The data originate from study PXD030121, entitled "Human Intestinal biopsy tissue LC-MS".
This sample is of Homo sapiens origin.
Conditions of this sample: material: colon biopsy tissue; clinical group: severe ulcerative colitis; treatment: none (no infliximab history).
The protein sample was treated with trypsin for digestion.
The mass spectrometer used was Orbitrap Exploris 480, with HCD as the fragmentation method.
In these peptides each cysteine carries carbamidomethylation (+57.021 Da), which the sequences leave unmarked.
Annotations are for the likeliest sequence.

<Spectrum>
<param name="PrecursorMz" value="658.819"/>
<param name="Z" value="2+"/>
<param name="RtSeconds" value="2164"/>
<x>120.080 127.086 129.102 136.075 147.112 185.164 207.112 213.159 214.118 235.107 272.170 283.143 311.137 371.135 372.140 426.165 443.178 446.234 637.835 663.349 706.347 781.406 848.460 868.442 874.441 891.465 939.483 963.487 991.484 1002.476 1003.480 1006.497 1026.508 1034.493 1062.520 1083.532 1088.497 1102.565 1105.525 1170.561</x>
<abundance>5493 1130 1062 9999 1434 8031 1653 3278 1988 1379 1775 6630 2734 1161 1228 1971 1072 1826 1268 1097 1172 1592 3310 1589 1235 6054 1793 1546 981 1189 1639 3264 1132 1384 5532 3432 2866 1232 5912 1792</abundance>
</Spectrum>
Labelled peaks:
m/z 147.112: y1
m/z 891.465: y8
m/z 446.234: y8²⁺
m/z 1006.497: y9
m/z 311.137: b2
m/z 426.165: b3
m/z 129.102: y1-H2O
m/z 706.347: y6-NH3
m/z 874.441: y8-NH3
m/z 283.143: a2
m/z 120.080: immonium F
m/z 136.075: immonium Y
Candidates, best first:
1. YFDPANGK[Carbamyl]FSK (prob. 35%)
Observed mass: 1315.623 Da